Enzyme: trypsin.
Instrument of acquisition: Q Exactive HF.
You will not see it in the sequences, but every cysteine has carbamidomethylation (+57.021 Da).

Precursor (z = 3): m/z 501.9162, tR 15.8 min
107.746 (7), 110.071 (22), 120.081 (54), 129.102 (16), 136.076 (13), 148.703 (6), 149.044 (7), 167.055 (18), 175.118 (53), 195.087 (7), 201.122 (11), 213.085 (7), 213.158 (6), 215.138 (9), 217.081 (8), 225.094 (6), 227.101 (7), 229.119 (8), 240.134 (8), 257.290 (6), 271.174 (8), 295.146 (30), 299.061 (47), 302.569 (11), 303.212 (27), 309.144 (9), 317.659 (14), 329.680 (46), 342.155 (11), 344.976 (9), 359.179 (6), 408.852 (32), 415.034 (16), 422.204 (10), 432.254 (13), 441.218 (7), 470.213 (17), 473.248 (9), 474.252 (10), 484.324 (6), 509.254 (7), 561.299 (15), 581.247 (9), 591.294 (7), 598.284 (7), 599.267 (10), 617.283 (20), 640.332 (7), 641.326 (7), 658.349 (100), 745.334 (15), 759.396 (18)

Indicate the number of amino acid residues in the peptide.
Its length is 13 residues.

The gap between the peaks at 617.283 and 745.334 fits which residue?
The gap comes to 128.051. The residue that fits is glutamine (Q), residue mass 128.059.

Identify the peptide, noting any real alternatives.
FGHGAFQTPEEKR, 0.99

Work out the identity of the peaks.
{"immonium H": 110.071, "immonium F": 120.081, "y1": 175.118, "int. GH": 195.087, "int. PE": 227.101, "y2": 303.212, "b6(2+)": 309.144, "y5(2+)": 329.680, "b3": 342.155, "y3": 432.254, "b5": 470.213, "y8-NH3(2+)": 509.254, "y4": 561.299, "b6-H2O": 599.267, "b6": 617.283, "y5-H2O": 640.332, "y5-NH3": 641.326, "y5": 658.349, "b7": 745.334, "y6": 759.396}